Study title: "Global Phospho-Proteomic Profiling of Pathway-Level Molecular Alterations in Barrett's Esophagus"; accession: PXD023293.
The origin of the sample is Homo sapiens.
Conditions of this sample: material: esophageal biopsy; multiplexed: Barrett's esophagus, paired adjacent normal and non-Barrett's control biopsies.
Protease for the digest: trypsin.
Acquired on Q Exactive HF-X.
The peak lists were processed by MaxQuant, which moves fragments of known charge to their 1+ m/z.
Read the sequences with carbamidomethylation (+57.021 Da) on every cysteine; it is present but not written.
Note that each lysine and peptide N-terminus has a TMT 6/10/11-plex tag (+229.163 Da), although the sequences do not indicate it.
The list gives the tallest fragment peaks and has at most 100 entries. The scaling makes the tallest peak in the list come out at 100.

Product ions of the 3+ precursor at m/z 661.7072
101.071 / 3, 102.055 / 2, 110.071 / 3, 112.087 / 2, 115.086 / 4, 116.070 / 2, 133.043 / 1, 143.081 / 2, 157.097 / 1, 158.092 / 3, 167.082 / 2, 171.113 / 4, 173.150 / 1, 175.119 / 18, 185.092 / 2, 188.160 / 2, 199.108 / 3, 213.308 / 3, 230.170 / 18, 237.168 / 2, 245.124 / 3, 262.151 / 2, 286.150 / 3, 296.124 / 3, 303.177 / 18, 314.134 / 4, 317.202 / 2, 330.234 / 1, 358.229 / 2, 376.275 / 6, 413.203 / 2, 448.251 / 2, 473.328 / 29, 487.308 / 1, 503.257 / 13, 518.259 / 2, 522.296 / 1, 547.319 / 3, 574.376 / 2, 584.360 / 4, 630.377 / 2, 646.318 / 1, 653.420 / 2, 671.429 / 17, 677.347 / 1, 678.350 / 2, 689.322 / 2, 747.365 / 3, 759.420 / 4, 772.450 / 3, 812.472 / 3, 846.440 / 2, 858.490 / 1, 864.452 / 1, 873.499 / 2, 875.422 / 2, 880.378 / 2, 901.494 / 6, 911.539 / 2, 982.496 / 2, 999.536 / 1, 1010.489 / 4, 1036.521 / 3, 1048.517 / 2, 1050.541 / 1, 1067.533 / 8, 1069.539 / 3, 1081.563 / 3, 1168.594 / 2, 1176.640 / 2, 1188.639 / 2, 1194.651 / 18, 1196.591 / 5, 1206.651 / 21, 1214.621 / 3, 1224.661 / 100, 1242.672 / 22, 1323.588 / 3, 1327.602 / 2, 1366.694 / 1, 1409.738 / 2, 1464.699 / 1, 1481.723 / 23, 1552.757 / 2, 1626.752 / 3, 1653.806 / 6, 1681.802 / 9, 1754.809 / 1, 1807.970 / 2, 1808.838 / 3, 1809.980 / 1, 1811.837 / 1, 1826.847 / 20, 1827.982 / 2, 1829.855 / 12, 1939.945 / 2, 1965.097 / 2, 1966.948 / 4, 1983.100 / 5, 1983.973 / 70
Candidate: SELVTVTESFSTPK
How sure: 80%
Peak assignments: {"immonium E": 102.055, "intact tag": 230.170, "y2++": 237.168, "b1": 317.202, "y1": 376.275, "y2": 473.328, "y3": 574.376, "y9-H2O": 1206.651, "y9": 1224.661, "b11": 1409.738, "precursor": 1983.100}